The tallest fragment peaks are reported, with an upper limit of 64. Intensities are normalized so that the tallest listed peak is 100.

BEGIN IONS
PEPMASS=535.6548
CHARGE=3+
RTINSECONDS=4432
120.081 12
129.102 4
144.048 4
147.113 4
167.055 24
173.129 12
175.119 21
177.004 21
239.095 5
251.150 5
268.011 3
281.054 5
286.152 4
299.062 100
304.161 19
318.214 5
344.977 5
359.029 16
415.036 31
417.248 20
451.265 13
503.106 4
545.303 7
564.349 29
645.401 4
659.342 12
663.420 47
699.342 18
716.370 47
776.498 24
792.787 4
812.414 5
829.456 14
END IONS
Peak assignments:
| m/z | ion |
|---|---|
| 175.119 | y(1) +R |
| 304.161 | y(2) +E |
| 417.248 | y(3) +I |
| 545.303 | y(4) +Q |
| 659.342 | y(5) +N |
| 716.370 | y(6) +G |
| 829.456 | y(7) +L |
| 451.265 | b(4) |
| 564.349 | b(5) +L |
| 663.420 | b(6) +V |
| 776.498 | b(7) +L |
| 286.152 | y(2)-H2O |
| 699.342 | y(6)-NH3 |
| 812.414 | y(7)-NH3 |
| 645.401 | b(6)-H2O |
| 173.129 | a(2) |
| 251.150 | internal-LH |
Possible sequences: {"SLLHLVLLGNQIER": "99%"}
PTMs: none | Elemental formula: C72H125N21O20 | Theoretical neutral mass: 1603.9410 Da | Cleavages seen: 10 of 13 | Source protein: Extracellular matrix protein 2 (ECM2, O94769) | Protein positions: 557-570 | Taxon: Homo sapiens | Neutral mass: 1603.943 Da

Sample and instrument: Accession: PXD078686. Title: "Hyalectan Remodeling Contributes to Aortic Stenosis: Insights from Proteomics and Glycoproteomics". The sample analysed here came from Homo sapiens. Sample details: material: aortic valve leaflet; extract: 4 M guanidine hydrochloride extract (core matrisome), deglycosylated. Protease used: trypsin. Fragmentation by HCD; spectra measured on Q Exactive HF.